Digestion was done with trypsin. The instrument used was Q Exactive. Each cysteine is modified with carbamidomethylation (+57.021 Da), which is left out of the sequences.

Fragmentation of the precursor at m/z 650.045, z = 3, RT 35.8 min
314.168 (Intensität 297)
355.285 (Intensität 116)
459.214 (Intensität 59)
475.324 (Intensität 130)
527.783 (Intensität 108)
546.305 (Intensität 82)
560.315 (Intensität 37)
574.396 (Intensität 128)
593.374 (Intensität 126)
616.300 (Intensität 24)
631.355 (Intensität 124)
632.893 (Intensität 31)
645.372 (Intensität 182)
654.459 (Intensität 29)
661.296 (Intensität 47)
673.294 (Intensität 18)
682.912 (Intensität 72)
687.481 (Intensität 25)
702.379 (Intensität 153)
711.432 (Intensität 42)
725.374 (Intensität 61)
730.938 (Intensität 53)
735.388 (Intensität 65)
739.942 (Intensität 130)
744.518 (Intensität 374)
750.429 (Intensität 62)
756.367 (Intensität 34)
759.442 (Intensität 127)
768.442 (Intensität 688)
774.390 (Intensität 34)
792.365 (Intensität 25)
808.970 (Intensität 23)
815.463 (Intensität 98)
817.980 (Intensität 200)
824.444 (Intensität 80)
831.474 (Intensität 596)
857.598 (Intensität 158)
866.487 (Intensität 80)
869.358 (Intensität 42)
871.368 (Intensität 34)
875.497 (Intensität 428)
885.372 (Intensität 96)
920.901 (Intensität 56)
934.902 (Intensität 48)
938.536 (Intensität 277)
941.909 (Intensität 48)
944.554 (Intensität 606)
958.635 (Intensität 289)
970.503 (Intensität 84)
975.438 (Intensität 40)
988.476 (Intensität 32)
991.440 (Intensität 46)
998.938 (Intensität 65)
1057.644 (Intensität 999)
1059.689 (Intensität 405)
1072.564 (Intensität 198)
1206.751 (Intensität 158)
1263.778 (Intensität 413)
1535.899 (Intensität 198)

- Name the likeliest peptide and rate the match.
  {"VVDVGGGTGFTTLGIVKTVK": 0.99}

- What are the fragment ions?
  314.168 = b3, 475.324 = y4, 574.396 = y5, 682.912 = y13 2+, 687.481 = y6, 711.432 = y14 2+, 730.938 = y15-H2O 2+, 739.942 = y15 2+, 759.442 = y16-H2O 2+, 768.442 = y16 2+, 808.970 = y17-H2O 2+, 817.980 = y17 2+, 857.598 = y8, 866.487 = y18-H2O 2+, 875.497 = y18 2+, 958.635 = y9, 1059.689 = y10, 1206.751 = y11, 1263.778 = y12, 1535.899 = y16